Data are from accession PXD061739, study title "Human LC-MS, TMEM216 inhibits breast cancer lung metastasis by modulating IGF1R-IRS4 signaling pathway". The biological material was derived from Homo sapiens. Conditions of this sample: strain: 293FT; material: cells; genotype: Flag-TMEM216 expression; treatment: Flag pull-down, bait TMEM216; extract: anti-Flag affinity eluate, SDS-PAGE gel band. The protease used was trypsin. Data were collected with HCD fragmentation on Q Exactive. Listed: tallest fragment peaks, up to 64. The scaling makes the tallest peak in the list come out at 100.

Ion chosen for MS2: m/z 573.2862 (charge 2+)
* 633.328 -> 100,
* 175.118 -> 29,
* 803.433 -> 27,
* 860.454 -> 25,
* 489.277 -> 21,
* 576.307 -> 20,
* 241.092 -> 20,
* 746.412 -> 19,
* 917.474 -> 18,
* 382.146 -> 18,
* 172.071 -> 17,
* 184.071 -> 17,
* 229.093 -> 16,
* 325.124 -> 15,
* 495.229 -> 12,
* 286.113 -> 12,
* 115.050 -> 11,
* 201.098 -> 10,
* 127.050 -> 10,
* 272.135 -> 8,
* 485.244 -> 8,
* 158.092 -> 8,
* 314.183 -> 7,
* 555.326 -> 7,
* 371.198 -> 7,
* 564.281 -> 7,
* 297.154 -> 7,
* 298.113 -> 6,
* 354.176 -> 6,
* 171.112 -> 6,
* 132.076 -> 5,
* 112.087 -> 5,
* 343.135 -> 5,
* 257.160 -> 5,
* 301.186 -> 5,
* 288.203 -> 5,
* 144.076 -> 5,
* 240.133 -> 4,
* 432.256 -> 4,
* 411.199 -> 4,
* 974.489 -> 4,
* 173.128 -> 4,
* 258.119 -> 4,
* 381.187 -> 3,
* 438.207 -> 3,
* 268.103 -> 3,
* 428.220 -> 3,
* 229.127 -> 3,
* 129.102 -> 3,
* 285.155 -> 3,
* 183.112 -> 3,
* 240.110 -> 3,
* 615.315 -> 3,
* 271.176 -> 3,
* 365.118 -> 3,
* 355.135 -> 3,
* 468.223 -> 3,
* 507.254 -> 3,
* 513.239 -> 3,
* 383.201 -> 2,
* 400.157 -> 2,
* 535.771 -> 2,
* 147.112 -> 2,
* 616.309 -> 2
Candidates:
1. [Acetyl]-ENNLKTC[Carbamidomethyl]PK [85%]
PTMs: acetylation on the N-terminus and carbamidomethylation on C7
Calculated mass: 1144.5547 Da
Matched intensity: 27%
Cleavages seen: 5 of 8
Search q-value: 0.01
From protein: Zinc finger BED domain-containing protein 4 (ZBED4, O75132)
Protein positions: 2-10
Precursor neutral mass: 1144.558 Da
Fragment annotation: 129.102 -> y1-H2O; 147.112 -> y1; 564.281 -> precursor-H2O 2+; 615.315 -> y5-H2O; 616.309 -> y5-NH3; 633.328 -> y5; 746.412 -> y6; 860.454 -> y7; 974.489 -> y8